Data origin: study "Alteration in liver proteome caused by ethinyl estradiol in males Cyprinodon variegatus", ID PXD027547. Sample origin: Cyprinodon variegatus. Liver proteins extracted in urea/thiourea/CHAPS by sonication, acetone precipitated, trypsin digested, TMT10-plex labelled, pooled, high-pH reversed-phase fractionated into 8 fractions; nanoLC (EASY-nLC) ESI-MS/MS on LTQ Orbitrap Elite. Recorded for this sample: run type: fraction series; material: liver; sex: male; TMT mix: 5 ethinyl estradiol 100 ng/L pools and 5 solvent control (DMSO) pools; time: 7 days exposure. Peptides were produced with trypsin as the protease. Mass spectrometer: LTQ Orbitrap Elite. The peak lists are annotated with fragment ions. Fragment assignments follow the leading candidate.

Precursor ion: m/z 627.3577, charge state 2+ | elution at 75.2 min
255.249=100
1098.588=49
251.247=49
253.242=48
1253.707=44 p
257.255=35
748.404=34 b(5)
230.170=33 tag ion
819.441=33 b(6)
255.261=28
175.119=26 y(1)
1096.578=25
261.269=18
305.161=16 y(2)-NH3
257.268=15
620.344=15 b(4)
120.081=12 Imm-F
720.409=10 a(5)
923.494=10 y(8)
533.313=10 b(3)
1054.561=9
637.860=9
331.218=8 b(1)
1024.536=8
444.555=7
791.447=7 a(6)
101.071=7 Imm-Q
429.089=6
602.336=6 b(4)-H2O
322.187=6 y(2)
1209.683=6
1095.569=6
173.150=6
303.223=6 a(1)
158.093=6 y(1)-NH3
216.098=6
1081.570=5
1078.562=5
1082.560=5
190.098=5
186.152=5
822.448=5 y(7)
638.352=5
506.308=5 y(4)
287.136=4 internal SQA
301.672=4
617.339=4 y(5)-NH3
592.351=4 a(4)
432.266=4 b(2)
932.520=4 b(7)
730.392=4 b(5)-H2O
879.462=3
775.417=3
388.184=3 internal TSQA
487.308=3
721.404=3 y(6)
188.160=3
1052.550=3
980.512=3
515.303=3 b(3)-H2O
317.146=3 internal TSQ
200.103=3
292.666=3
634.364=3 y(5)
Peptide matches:
1) (+229.16)-TTTSQAIFR (confidence 0.99)
Matched intensity: 41% | Organism: Cyprinodon variegatus | Observed mass: 1252.701 Da | Stretches of unproven order: none